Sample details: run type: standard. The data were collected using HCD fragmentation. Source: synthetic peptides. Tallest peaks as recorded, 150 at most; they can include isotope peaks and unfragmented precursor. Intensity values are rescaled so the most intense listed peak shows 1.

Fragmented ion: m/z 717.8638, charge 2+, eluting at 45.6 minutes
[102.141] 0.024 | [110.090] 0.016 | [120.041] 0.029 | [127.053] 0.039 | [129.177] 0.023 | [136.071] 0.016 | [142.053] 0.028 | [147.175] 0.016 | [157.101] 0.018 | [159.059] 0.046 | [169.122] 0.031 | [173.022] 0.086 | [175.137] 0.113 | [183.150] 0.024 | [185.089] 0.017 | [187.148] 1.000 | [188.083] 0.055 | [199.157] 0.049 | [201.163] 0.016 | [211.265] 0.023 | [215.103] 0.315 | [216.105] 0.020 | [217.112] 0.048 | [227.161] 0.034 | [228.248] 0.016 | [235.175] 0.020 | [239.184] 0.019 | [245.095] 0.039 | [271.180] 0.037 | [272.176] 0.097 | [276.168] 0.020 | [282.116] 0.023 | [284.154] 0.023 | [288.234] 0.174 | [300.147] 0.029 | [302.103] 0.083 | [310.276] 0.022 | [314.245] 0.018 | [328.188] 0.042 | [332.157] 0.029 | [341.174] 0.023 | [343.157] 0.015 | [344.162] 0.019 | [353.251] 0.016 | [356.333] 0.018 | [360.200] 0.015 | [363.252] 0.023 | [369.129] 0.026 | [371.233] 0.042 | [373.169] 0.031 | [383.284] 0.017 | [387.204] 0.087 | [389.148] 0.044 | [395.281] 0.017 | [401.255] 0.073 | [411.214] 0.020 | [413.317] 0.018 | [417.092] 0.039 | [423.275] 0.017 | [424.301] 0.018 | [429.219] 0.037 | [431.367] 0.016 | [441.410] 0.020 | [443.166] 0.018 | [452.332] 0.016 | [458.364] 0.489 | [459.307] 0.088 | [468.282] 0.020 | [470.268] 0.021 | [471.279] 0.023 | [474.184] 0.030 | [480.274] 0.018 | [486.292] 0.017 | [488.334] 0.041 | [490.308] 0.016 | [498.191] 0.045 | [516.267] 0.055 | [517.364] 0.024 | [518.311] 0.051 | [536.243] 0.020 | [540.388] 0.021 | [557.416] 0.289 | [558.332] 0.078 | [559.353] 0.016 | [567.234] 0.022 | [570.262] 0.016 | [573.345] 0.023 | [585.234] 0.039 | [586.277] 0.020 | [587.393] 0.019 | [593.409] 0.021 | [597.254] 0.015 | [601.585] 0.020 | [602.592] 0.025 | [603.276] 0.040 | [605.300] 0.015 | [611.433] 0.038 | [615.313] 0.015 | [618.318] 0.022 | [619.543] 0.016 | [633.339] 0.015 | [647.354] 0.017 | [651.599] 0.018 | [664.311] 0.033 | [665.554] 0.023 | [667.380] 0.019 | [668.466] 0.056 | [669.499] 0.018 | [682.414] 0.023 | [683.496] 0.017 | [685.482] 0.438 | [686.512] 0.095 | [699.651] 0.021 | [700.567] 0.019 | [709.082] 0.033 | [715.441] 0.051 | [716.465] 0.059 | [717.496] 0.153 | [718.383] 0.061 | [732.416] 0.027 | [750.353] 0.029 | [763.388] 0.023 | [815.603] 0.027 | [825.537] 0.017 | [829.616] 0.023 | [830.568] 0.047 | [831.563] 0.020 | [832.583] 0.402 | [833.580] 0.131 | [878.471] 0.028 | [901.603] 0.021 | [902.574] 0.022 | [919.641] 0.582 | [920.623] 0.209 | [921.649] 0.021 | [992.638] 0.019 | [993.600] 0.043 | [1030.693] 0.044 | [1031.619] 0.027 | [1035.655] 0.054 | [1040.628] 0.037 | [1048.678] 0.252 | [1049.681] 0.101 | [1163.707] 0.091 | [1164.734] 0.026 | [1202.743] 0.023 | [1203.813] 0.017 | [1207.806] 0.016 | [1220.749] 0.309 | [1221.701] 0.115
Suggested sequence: DVGDESFQVGILR, probability 60%; else something unlisted, probability 40%
Observed mass: 1433.713 Da
Marked peaks: 215.103 = b2; 216.105 = b2 M+1; 271.180 = y2-NH3; 498.191 = b5-H2O